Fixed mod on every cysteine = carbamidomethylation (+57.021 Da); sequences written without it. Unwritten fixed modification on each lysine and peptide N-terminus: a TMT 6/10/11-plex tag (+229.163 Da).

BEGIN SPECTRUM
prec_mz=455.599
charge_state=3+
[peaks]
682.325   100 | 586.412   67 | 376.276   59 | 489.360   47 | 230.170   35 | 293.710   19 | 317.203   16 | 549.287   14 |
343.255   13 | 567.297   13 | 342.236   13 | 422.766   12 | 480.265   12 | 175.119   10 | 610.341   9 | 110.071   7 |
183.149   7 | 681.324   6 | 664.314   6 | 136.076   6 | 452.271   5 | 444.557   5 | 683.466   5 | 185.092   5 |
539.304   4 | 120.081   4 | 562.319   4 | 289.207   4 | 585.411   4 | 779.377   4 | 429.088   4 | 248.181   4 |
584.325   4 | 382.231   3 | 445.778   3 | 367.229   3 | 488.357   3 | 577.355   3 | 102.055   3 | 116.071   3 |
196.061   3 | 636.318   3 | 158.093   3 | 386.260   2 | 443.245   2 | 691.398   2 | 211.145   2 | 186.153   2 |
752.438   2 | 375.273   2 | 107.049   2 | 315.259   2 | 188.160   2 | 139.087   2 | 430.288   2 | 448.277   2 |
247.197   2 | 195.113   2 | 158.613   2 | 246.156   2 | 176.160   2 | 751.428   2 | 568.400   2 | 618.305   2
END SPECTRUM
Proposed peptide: SYSDPPLK
Match probability: 99%
Also possible: -
Modifications: only the fixed ones
Molecular formula: C57[13C]8H103N11[15N]2O18
Monoisotopic mass: 1363.7753 Da
Explained intensity: 73%
Bond coverage: 7 of 7
Source protein: Heterogeneous nuclear ribonucleoprotein F (Hnrnpf, Q794E4)
Species: Rattus norvegicus
Peak assignments: 136.076 = imm. Y, 183.149 = internal PL-CO, 195.113 = internal PP, 211.145 = internal PL, 230.170 = cleaved tag, 289.207 = a1, 293.710 = y3++, 317.203 = b1, 342.236 = y4++, 376.276 = y1, 452.271 = a2, 480.265 = b2, 489.360 = y2, 539.304 = a3, 549.287 = b3-H2O, 567.297 = b3, 568.400 = y3-H2O, 586.412 = y3, 664.314 = b4-H2O, 682.325 = b4, 683.466 = y4, 779.377 = b5

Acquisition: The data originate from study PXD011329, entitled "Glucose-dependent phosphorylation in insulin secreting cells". The sample analysed here came from Rattus norvegicus. Conditions of this sample: strain: INS-1E; material: cell lysate; medium: Krebs-Ringer bicarbonate HEPES buffer; multiplexed conditions: high glucose 16.7 mM and low glucose 2.5 mM at 5, 30 and 60 min. The proteins had been digested by trypsin. Spectra were acquired on LTQ Orbitrap Elite.